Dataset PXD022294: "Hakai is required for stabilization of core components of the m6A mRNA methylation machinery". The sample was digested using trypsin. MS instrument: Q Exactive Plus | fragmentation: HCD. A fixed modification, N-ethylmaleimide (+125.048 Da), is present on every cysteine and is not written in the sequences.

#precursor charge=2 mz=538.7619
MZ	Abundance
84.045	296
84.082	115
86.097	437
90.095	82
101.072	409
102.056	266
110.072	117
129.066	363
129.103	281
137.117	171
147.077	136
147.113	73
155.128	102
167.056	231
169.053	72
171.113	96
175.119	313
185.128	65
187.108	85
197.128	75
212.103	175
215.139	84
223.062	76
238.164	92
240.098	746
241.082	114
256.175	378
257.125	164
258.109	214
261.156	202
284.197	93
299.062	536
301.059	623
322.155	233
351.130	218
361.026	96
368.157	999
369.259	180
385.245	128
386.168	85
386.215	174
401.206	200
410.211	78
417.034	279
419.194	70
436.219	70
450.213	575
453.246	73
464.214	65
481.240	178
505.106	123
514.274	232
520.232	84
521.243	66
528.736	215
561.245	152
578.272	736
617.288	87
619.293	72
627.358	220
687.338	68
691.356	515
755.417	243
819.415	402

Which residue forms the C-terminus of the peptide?
Arginine (R).

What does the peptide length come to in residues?
8 residues.

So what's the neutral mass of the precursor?
1075.509 Da, calculated as (m/z − 1.00728) × 2.

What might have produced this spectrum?
EQQLQQM[Oxidation]R
Certainty: 99%

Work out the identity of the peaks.
- 175.119: y_1
- 322.155: y_2
- 450.213: y_3
- 578.272: y_4
- 691.356: y_5
- 819.415: y_6
- 410.211: y_6++
- 258.109: b_2
- 386.168: b_3
- 386.215: y_3-CH4SO
- 514.274: y_4-CH4SO
- 561.245: y_4-NH3
- 627.358: y_5-CH4SO
- 755.417: y_6-CH4SO
- 240.098: b_2-H2O
- 241.082: b_2-NH3
- 368.157: b_3-H2O
- 481.240: b_4-H2O
- 102.056: a_1
- 257.125: int. QQ
- 84.045: immonium E-H2O
- 86.097: immonium L/I
- 101.072: immonium Q

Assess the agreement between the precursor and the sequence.
The computed m/z is 538.7613; the error is therefore +1.1 ppm.

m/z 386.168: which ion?
What appears at m/z 386.168 is b_3, namely the first 3 residues (EQQ), charge 1+.